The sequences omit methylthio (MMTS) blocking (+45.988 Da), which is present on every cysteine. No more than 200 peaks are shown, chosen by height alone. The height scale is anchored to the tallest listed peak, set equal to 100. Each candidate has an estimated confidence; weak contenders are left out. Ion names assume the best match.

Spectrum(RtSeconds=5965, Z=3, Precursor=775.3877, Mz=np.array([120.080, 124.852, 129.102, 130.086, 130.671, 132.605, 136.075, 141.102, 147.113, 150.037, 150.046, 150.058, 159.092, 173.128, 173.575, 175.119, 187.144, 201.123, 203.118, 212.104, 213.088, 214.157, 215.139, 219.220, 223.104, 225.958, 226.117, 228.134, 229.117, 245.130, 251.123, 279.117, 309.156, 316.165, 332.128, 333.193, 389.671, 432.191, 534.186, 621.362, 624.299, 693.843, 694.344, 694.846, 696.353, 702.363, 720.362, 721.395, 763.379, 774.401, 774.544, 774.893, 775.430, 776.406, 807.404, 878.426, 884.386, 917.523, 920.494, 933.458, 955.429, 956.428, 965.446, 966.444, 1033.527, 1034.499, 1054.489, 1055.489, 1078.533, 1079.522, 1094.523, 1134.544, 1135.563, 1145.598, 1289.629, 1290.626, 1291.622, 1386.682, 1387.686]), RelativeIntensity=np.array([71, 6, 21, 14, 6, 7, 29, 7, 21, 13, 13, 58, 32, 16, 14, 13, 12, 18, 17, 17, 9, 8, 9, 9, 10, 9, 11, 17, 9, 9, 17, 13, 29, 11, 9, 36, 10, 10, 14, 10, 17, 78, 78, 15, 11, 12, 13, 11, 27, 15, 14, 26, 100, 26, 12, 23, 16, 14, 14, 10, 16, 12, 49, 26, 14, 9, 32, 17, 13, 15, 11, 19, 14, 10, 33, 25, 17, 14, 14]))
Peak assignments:
  147.11 y1
  333.19 y2
  763.38 y6
  878.43 y7
  965.45 y8
  1078.53 y9
  1289.63 y11
  1386.68 y12
  693.84 y12++
  279.12 b2
  129.10 y1-H2O
  130.09 y1-NH3
  316.17 y2-NH3
  720.36 y13-H2O++
  702.36 b6-H2O
  251.12 a2
  309.16 internal PPN
  332.13 internal MEA
  624.30 internal PPNISD
  120.08 immonium F
  159.09 immonium W
  694.34 y12++ M+1
  694.85 y12++ M+2
  966.44 y8 M+1
  1290.63 y11 M+1
  1291.62 y11 M+2
  1387.69 y12 M+1
Putative IDs: {"FMVQTIFAPPNISDMEAVWK": "probable"}
Modifications: none
Backbone bonds with an ion: 9 of 19
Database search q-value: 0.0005
Protein: Vesicle-associated membrane protein-associated protein A (Vapa, Q9WV55)
Species: Mus musculus
Precursor neutral mass: 2323.141 Da

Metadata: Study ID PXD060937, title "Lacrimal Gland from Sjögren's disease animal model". Material from Mus musculus was analysed. The study compares the lacrimal gland proteome of a mouse model of Sjögren's disease and aqueous-deficient dry eye with wild-type control mice. Lacrimal glands from 38-week-old male NOD-derived NOR/LtJ mice and age- and sex-matched BALB/c controls were analysed by label-free quantitative proteomics. Recorded for this sample: material: lacrimal gland; strain: NOR/LtJ (NOD-derived); health: Sjögren's disease model (dry eye); time: 38 weeks of age; extract: urea lysate, S-Trap tryptic digest. The enzyme used for digestion was trypsin. The spectra come from Orbitrap Fusion ETD, and fragmentation was by HCD.